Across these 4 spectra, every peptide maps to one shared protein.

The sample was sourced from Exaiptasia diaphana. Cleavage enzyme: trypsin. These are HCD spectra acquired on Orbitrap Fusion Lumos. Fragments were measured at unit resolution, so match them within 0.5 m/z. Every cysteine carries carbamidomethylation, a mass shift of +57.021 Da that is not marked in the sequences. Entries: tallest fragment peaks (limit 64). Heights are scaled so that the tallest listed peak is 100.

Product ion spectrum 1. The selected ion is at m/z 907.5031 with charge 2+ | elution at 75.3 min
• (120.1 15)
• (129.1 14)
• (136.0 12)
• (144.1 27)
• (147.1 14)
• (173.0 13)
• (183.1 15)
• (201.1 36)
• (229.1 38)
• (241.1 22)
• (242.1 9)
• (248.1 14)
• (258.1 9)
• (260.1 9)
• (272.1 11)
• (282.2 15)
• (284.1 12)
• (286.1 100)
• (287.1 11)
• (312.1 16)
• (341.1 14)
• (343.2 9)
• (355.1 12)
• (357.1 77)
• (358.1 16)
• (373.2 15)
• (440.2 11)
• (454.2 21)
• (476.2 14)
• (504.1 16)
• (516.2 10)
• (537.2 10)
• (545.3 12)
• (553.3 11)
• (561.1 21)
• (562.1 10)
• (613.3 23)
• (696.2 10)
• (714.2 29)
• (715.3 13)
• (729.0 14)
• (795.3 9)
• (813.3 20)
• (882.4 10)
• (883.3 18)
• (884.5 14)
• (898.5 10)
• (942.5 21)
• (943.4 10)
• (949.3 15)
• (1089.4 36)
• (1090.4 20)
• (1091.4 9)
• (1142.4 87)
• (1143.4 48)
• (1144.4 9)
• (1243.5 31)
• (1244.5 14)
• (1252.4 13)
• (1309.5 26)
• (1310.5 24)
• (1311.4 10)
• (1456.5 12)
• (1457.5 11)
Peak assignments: y(1) = 147.1, y(2) = 260.1, y(5) = 545.3, y(7) = 795.3, y(8) = 882.4, y(10) = 1142.4, y(11) = 1243.5, b(2) = 201.1, y(1)-H2O = 129.1, b(2)-H2O = 183.1, b(3)-H2O = 282.2, b(5)-H2O = 440.2, b(6)-H2O = 553.3, a(2) = 173.0, a(3) = 272.1, a(4) = 373.2, p-H2O++ = 898.5, imm Y = 136.0, y(10) 13C = 1143.4, y(11) 13C = 1244.5
Sequence: VTVTGLTPYSSYTLAIK, firm, 98%

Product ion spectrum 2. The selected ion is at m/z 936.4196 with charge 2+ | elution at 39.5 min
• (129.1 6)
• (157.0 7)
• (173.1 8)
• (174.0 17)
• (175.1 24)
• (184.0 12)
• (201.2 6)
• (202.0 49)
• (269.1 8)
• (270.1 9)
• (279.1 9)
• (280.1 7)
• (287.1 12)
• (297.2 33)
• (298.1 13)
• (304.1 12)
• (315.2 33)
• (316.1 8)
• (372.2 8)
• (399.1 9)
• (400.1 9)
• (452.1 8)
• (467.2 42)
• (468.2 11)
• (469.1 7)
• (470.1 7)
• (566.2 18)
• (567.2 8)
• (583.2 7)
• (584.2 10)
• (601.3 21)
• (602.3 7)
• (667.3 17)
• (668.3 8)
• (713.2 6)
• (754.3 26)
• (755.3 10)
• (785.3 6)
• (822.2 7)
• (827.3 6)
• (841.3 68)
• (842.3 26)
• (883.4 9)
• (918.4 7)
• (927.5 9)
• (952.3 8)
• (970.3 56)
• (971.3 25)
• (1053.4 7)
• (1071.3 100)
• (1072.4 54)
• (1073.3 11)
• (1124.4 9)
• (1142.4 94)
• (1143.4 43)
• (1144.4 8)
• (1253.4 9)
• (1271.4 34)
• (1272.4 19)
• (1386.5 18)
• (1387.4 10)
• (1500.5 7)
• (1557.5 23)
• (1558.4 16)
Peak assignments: y(1) = 175.1, y(2) = 304.1, y(3) = 467.2, y(4) = 566.2, y(5) = 667.3, y(6) = 754.3, y(7) = 841.3, y(8) = 970.3, y(9) = 1071.3, y(10) = 1142.4, y(11) = 1271.4, y(12) = 1386.5, y(13) = 1500.5, y(14) = 1557.5, b(2) = 202.0, b(3) = 315.2, b(4) = 372.2, b(6) = 601.3, y(1)-H2O = 157.0, y(8)-H2O = 952.3, y(9)-H2O = 1053.4, y(10)-H2O = 1124.4, y(11)-H2O = 1253.4, b(2)-H2O = 184.0, b(3)-H2O = 297.2, b(6)-H2O = 583.2, b(6)-NH3 = 584.2, b(7)-NH3 = 713.2, a(2) = 174.0, a(3) = 287.1, p-H2O++ = 927.5, y(4) 13C = 567.2, b(6) 13C = 602.3, y(5) 13C = 668.3, y(6) 13C = 755.3, y(7) 13C = 842.3, y(8) 13C = 971.3, y(9) 13C = 1072.4, y(10) 13C = 1143.4, y(11) 13C = 1272.4, y(12) 13C = 1387.4, y(14) 13C = 1558.4
Sequence: NSIGNDEATESSTVYER, firm, 99%

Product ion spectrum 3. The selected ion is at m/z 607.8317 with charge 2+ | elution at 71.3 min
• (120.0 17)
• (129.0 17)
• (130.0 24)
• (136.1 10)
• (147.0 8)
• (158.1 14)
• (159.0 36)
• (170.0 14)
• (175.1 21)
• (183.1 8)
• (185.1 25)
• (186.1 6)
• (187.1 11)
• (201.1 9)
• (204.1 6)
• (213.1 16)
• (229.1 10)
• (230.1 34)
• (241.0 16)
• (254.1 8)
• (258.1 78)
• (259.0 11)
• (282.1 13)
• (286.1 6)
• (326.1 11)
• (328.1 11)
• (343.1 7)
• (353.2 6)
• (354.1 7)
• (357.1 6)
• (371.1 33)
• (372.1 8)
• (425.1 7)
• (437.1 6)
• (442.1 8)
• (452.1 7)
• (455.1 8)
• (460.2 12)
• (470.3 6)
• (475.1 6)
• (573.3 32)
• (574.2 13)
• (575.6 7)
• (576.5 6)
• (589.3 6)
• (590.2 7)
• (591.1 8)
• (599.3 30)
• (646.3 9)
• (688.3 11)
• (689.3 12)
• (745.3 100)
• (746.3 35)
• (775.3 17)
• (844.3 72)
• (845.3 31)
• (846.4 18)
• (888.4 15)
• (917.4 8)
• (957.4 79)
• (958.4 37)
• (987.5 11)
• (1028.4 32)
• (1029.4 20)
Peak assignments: y(1) = 175.1, y(4) = 460.2, y(5) = 573.3, y(6) = 688.3, y(7) = 745.3, y(8) = 844.3, y(9) = 957.4, y(10) = 1028.4, b(2) = 258.1, b(3) = 371.1, b(4) = 470.3, y(1)-NH3 = 158.1, b(2)-NH3 = 241.0, b(3)-H2O = 353.2, b(3)-NH3 = 354.1, b(4)-H2O = 452.1, a(2) = 230.1, a(3) = 343.1, y(4)-H2O or a(4) = 442.1, y(5) 13C = 574.2, y(7) 13C = 746.3, y(8) 13C = 845.3, y(9) 13C = 958.4, y(10) 13C = 1029.4
Sequence: WALVGDLAVDR, firm, 99%

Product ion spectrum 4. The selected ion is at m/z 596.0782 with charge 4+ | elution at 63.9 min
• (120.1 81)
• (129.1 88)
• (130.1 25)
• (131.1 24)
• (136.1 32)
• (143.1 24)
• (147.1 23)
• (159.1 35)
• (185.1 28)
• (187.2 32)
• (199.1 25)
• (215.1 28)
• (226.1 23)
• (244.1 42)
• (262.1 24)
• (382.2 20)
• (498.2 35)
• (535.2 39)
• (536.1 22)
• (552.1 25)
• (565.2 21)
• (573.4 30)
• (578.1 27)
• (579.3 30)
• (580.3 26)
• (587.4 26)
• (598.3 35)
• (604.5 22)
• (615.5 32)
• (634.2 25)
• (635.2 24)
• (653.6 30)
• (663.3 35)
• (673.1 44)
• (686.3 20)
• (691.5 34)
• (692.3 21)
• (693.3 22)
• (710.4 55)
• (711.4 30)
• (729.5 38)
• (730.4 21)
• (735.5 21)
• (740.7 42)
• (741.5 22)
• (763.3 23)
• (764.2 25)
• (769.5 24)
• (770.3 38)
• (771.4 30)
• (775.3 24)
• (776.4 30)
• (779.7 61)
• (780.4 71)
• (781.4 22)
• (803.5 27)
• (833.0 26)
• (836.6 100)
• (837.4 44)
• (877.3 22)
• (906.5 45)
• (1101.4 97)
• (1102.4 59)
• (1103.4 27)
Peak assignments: y(4) = 535.2, y(5) = 663.3, y(6) = 776.4, y(9) = 1101.4, y(10)++ = 615.5, y(11)++ = 673.1, y(12)++ = 729.5, y(13)++ = 779.7, y(14)++ = 836.6, b(5) = 498.2, b(7) = 710.4, b(15)++ = 803.5, b(2)-NH3 = 199.1, b(6)-H2O = 579.3, b(7)-NH3 = 693.3, b(9)-H2O = 906.5, b(7) 13C = 711.4, y(9) 13C = 1102.4
Sequence: KSPANVIITLDKPLDLQCEAR, firm, 99%

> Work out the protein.
Neuroglian-like (A0A913YNL4).

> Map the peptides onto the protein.
NSIGNDEATESSTVYER (509-525), KSPANVIITLDKPLDLQCEAR (531-551), VTVTGLTPYSSYTLAIK (907-923), WALVGDLAVDR (1107-1117).

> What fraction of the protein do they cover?
66 of 1282 amino acid residues (5%).